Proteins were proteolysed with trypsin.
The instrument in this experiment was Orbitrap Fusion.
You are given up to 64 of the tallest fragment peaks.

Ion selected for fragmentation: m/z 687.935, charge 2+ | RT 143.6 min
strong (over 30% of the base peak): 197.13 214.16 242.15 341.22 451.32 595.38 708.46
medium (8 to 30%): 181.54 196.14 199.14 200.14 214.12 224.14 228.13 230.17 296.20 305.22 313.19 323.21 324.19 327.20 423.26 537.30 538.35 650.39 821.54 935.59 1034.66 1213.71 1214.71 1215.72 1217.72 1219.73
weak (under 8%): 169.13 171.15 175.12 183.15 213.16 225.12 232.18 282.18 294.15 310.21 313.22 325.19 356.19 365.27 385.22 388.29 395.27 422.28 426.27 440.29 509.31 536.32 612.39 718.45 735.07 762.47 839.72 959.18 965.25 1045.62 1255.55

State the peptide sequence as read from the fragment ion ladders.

The precursor at m/z 687.935 with charge 2+ has a neutral mass of 1373.855 Da.

y-ion ladder, read starting at the C-terminus, from H2O plus a proton (19.018):
y1 451.32: +432.30 = K(+304.21)
y2 538.35: +87.03 = S
y3 595.38: +57.03 = G
y4 708.46: +113.08 = L/I
y5 821.54: +113.08 = L/I
y6 935.59: +114.05 = N
y7 1034.66: +99.07 = V
Beyond the last y ion, up to the whole peptide (MH+): 340.20 = an unassigned stretch

Beginning at a proton (1.007), read the b ions from the N-terminus:
b2 242.15: +241.14 = perhaps L/I + Q (order unknown)
b3 341.22: +99.07 = V
b4 440.29: +99.07 = V

Putting the steps together: [241.14 Da]VVNLLGSK[+304.2071]. This is not a full sequence. Each L may be isoleucine.

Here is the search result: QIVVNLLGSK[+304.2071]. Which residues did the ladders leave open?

The gap of 241.14 is QI, calculated 241.143.
Its calculated mass is 1373.857 Da, and the precursor gives 1373.855.

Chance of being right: 0.99
Matched peaks:
| m/z | ion |
|---|---|
| 595.38 | y3 |
| 214.16 | a2 |
| 708.46 | y4 |
| 242.15 | b2 |
| 341.22 | b3 |
| 451.32 | y1 |
| 313.19 | internal-VVN |
| 323.21 | b3-H2O |
| 538.35 | y2 |
| 224.14 | b2-H2O |
| 214.12 | internal-VN |
| 324.19 | b3-NH3 |
| 327.20 | internal-VNL |
| 650.39 | b6-NH3 |
| 935.59 | y6 |
| 305.22 | whole tag |
| 423.26 | b4-NH3 |
| 537.30 | b5-NH3 |
| 200.14 | internal-NL-CO |
| 228.13 | internal-NL |
| 821.54 | y5 |
| 1034.66 | y7 |
| 199.14 | internal-VV |
| 536.32 | b5-H2O |
| 426.27 | internal-IVVN |
| 440.29 | b4 |
| 213.16 | internal-IV |
| 225.12 | b2-NH3 |
| 171.15 | internal-VV-CO |
| 422.28 | b4-H2O |
| 313.22 | a3 |